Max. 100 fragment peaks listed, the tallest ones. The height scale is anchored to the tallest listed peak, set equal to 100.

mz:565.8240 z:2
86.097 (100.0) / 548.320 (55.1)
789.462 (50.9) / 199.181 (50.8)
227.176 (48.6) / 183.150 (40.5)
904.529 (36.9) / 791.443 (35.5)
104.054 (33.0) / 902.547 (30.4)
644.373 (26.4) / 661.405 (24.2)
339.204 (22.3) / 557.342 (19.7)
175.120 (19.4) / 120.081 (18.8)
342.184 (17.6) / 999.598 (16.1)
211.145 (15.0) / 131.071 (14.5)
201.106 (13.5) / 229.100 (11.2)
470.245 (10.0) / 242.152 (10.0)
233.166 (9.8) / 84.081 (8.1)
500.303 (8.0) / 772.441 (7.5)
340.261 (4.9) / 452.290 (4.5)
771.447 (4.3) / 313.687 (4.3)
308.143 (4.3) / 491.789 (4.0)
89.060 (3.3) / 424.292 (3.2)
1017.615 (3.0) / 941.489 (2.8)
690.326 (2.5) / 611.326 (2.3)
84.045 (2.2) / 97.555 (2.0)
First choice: MPIQIPYLR
Estimated probability: 99%
Also possible: none
PTMs: none
Chemical formula: C53H87N13O12S
Theoretical neutral mass: 1129.6318 Da
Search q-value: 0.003
Organism: Plasmodium falciparum
Termini: one end was not made by the enzyme
Residues the ladder does not order: P6-L8
Identified fragments: immonium Q-NH3 (84.05) | immonium L/I (86.10) | immonium M (104.05) | y1 (175.12) | PI-CO internal (183.15) | a2 (201.11) | PI internal (211.15) | b2 (229.10) | IQ internal (242.15) | PIQ internal (339.20) | b3 (342.18) | PIQI internal (452.29) | b4 (470.25) | y8-NH3 2+ (491.79) | y8 2+ (500.30) | y4 (548.32) | y5-NH3 (644.37) | y5 (661.41) | y6-NH3 (772.44) | y6 (789.46) | y7 (902.55) | y8 (999.60)

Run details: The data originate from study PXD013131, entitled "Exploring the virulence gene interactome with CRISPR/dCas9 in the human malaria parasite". The sample was taken from Plasmodium falciparum 3D7. The sample: strain: 3D7. The digesting enzyme was trypsin. Spectra were acquired by HCD fragmentation; the instrument was Q Exactive HF-X.